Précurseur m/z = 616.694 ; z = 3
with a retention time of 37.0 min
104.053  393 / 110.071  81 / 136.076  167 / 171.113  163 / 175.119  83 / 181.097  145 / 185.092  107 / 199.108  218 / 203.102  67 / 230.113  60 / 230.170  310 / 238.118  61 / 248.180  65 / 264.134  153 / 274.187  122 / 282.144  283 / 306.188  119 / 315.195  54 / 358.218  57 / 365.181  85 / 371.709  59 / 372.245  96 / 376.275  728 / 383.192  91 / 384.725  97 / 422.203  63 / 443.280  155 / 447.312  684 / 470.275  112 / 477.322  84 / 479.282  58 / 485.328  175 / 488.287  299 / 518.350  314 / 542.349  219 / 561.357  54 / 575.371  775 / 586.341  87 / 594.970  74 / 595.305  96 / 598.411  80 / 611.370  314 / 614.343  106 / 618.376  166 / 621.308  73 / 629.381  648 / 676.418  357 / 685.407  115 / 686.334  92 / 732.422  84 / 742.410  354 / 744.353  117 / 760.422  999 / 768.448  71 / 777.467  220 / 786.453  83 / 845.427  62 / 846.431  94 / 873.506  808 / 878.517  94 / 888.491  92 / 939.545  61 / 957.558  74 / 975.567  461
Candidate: (tmt)-AAAVSMIPTTTGAAK(tmt)
ID confidence: 0.99
Modifications: a TMT 6/10/11-plex tag on the N-terminus and a TMT 6/10/11-plex tag on K15
Formula: C75[13C]8H144N18[15N]2O24S
Cleavages seen: 13 of 14
Protein: Glyceraldehyde-3-phosphate dehydrogenase (gap, A0A6P1ZHM0)
Order not shown by the fragments: A1-A2
Annotation: 104.053 is immonium M | 171.113 is int AV | 181.097 is int PT-H2O | 185.092 is int TT-H2O | 199.108 is int PT | 203.102 is int TT | 230.113 is int TGA | 230.170 is whole tag | 372.245 is b2 | 376.275 is y1 | 443.280 is b3 | 447.312 is y2 | 479.282 is y8-H2O++ | 488.287 is y8++ | 518.350 is y3 | 542.349 is b4 | 575.371 is y4 | 611.370 is b5-H2O | 629.381 is b5 | 676.418 is y5 | 732.422 is a6 | 742.410 is b6-H2O | 760.422 is b6 | 777.467 is y6 | 873.506 is b7 | 878.517 is y7 | 957.558 is y8-H2O | 975.567 is y8
Probably co-isolated: (tmt)-LENVTVNDLGNAK(tmt), charge 3, m/z 615.69; its peaks: 561.357 is y3 | 586.341 is b3 | 618.376 is y4 | 685.407 is b4 | 786.453 is b5

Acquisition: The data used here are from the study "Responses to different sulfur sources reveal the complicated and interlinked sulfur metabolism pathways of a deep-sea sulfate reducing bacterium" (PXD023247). This sample is of Oceanidesulfovibrio marinus origin. The sample: run type: fraction series; strain: CS1; material: cells. The peptides result from digestion with trypsin. Acquisition details: instrument Q Exactive Plus, fragmentation HCD.